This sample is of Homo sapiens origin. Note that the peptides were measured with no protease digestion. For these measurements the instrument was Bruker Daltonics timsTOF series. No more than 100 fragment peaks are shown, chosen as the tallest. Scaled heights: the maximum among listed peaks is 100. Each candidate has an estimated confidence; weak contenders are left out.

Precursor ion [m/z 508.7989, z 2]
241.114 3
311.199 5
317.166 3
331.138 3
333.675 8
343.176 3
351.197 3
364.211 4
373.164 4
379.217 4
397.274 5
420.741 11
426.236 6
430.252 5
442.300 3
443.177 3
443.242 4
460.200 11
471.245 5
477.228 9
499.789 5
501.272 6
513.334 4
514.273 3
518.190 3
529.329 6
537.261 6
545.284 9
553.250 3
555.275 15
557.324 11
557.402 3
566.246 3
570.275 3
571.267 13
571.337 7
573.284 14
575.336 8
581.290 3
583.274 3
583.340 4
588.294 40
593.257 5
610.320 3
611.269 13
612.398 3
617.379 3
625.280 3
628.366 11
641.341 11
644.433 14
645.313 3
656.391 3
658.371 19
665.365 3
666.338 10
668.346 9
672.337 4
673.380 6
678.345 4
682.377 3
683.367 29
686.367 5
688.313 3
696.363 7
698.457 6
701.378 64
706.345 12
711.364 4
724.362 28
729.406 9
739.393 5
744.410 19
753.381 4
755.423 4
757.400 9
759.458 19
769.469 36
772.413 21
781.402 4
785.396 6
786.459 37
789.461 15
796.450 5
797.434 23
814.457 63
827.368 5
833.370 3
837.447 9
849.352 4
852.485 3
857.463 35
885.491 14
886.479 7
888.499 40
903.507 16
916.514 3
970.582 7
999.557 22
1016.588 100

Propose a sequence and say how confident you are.
KEDSKLIAL
Match confidence: 0.99

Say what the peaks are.
precursor = 1016.588; b6 = 701.378; b7 = 814.457; b5 = 588.294; y8 = 888.499; a7 = 786.459; b6-H2O = 683.367; b7-NH3 = 797.434; y7 = 759.458; y6 = 644.433; b8 = 885.491; b5-NH3 = 571.267; b4 = 460.200; a6 = 673.380; b7-H2O = 796.450; precursor-H2O(2+) = 499.789; b3 = 373.164; b8(2+) = 443.242; b6(2+) = 351.197; SKLI internal = 442.300; y5 = 557.402; b2-NH3 = 241.114; b4-NH3 = 443.177; b5-H2O = 570.275